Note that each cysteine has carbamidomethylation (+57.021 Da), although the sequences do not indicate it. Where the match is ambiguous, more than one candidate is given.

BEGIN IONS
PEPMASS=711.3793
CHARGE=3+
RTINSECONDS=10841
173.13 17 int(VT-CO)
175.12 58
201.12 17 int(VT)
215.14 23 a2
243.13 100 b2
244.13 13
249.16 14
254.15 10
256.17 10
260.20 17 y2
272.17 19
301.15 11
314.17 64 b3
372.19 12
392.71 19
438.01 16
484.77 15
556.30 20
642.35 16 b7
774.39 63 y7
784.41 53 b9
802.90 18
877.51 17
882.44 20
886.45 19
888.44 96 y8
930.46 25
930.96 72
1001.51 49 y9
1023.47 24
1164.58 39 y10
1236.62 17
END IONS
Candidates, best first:
1) IEAVTGAAALAYLNGAEEQLK (fairly high)
Mods: none; Elemental formula: C94H154N24O32; Theoretical neutral mass: 2131.1161 Da; Error: -0.0 ppm; Source protein: Alanine--tRNA ligase (alaS, Q9I553); Residues: 694-714; Taxon: Pseudomonas aeruginosa; Measured neutral mass: 2131.116 Da

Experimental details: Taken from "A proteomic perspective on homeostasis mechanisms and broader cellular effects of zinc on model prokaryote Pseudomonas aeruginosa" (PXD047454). Taxon: Pseudomonas aeruginosa PAO1. Conditions of this sample: material: cells; medium: M9 minimal medium; time: 16 h (mid-log phase). The digesting enzyme was trypsin. Data were collected on Q Exactive.